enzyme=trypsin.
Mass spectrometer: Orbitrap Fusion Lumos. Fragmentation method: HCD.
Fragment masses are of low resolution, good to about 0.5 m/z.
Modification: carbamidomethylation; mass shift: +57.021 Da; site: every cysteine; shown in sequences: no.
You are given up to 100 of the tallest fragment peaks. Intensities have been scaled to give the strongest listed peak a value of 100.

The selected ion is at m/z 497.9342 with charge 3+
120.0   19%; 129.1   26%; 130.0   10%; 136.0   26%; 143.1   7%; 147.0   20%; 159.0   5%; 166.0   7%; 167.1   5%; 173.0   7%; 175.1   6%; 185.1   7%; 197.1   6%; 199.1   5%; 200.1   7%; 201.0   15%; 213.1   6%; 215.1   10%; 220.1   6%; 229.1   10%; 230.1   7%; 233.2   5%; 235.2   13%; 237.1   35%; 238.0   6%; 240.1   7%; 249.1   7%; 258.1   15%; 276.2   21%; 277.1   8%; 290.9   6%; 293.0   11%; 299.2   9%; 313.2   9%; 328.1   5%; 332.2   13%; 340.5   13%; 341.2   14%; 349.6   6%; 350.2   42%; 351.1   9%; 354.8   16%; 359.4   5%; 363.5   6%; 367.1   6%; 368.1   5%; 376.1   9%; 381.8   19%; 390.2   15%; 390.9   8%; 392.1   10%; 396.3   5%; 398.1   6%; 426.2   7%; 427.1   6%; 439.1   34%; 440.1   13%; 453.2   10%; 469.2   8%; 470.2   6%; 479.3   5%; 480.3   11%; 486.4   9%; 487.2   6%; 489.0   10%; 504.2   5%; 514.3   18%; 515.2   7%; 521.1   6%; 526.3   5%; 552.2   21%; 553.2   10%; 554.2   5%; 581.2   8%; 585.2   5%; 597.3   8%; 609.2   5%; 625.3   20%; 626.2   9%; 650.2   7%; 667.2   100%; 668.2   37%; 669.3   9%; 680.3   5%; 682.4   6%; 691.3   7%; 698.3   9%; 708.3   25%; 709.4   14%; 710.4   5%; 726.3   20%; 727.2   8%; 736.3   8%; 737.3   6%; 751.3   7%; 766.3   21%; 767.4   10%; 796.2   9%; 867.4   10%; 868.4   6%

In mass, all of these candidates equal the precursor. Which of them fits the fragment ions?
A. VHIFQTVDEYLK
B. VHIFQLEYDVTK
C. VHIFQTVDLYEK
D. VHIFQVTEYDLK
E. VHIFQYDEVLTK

The peptide is VHIFQTVDLYEK (C).

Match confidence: almost certain
Peak identities: {"y1": 147.0, "y2": 276.2, "y3": 439.1, "y4": 552.2, "y5": 667.2, "y6": 766.3, "y7": 867.4, "b2": 237.1, "b3": 350.2, "b5": 625.3, "b5^2": 313.2, "b6": 726.3, "y2-H2O": 258.1, "y5-NH3": 650.2, "b6-H2O": 708.3, "b6-H2O^2": 354.8, "a4": 469.2, "imm F": 120.0, "imm Y": 136.0, "b3 isotope": 351.1, "y3 isotope": 440.1, "b5 isotope": 626.2, "y5 isotope": 668.2, "b6-H2O isotope": 709.4, "b6 isotope": 727.2, "y6 isotope": 767.4, "y7 isotope": 868.4}